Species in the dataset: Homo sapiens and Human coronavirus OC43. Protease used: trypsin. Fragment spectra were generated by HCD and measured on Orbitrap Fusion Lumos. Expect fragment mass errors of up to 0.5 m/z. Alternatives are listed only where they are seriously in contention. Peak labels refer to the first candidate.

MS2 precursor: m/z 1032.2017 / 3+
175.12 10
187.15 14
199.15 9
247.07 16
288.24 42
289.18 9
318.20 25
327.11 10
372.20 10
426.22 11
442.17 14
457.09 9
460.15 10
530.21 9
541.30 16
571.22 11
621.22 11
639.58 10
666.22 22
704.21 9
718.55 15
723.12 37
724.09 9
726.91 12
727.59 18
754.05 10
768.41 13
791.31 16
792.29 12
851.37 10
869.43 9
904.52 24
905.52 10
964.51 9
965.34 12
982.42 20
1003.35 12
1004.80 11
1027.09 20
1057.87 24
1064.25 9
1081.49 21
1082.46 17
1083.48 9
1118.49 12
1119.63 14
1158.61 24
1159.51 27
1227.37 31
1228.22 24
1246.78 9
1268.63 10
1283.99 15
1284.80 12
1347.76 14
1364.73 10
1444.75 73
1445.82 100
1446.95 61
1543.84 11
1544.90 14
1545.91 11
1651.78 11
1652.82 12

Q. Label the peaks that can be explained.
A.
175.12  y1
288.24  y2
442.17  y4-18
460.15  y4
541.30  b9(2+)
621.22  b5
704.21  y6
723.12  y13(2+)
726.91  b13(2+)
768.41  b6
791.31  y7
851.37  b7-18
869.43  b7
904.52  y8
905.52  y8 13C
964.51  b8-18
982.42  b8
1003.35  y9
1081.49  b9
1082.46  b9 13C
1118.49  y10
1246.78  y11
1347.76  y12
1444.75  y13
1543.84  y14

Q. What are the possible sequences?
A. EQHLLM(ox)TLVGEQGVVPTQDVLSMLGDIR (99%)

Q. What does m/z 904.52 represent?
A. The peak at m/z 904.52 is y8: the last 8 residues (LSMLGDIR), charge 1+.

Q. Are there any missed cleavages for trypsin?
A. There are none.

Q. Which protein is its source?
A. Podocalyxin-like protein 2 (PODXL2, Q9NZ53, Homo sapiens), residues 443 to 470.

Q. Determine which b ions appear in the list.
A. b5, b6, b7, b8, b9 and b13.